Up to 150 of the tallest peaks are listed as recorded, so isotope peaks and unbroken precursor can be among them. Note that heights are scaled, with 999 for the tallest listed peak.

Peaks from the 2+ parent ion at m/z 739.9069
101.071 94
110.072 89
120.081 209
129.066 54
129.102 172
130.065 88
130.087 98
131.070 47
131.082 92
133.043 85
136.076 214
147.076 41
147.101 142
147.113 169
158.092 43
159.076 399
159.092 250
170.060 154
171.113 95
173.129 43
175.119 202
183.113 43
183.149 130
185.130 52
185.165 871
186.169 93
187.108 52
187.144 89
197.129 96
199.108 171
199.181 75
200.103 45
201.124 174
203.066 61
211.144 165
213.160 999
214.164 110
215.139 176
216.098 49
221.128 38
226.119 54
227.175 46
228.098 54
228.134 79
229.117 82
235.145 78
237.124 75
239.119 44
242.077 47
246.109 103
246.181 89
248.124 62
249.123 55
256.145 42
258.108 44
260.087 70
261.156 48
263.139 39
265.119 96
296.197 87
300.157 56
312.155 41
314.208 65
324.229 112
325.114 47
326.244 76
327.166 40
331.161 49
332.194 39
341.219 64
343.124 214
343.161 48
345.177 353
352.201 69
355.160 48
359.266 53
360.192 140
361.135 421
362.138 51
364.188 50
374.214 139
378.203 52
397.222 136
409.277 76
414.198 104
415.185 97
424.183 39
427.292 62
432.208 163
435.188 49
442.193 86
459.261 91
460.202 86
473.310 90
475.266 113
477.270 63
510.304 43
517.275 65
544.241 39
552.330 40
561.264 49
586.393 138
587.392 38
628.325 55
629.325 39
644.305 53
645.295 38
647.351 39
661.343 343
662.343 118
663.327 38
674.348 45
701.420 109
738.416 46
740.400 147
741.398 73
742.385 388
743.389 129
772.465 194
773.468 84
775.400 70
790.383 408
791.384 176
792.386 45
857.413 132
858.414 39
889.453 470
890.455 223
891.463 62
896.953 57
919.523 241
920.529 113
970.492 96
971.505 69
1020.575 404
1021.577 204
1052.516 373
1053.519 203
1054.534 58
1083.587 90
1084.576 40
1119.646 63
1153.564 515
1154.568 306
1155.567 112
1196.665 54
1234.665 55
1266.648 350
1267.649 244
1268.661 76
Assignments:
175.12  y1
374.21  y4
475.27  y5
661.34  y6
790.38  y7
889.45  y8
1052.52  y9
1153.56  y10
1266.65  y11
213.16  b2
326.24  b3
427.29  b4
158.09  y1-NH3
409.28  b4-H2O
185.17  a2
200.10  int(GAA)
296.20  int(VIT-H2O)
314.21  int(VIT)
360.19  int(ITY-H2O)
364.19  int(TYV)
378.20  int(ITY)
477.27  int(VITY)
136.08  imm. Y
159.09  imm. W
186.17  a2 isotope
214.16  b2 isotope
662.34  y6 isotope
791.38  y7 isotope
792.39  y7 2nd isotope
890.46  y8 isotope
891.46  y8 2nd isotope
1053.52  y9 isotope
1154.57  y10 isotope
1155.57  y10 2nd isotope
1267.65  y11 isotope
1268.66  y11 2nd isotope
Proposed sequence: IVITYVEWTGAAR 99%
PTMs: none | Molecular formula: C69H107N17O19 | Theoretical neutral mass: 1477.7929 Da | Matched intensity: 41% | Bond coverage: 9 of 12 | From protein: Fibrocystin-L (CHLRE_07g340450v5, A0A2K3DKH4) | Location: 1639-1651 | Order taken from the database: I1-V2, G10-A12
Probable co-eluting peptide: TGSDVTFADLNLVK/2 at m/z 740.39, with y1 147.11, b2 159.08, b3 246.11, y2 246.18, y3 359.27, b4 361.14, b5 460.20, y4 473.31, y5 586.39, y6 701.42, y8 919.52, y9 1020.58, y10 1119.65, y11 1234.67

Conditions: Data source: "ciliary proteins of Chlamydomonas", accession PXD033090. Biological source: Chlamydomonas reinhardtii. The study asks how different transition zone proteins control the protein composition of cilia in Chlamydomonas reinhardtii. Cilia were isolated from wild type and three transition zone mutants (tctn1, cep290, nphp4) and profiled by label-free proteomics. Recorded for this sample: strain: 21gr (CC-1690, mt+); genotype: wild type; material: cilia. The digestion used trypsin. Which instrument and fragmentation? Q Exactive HF and HCD.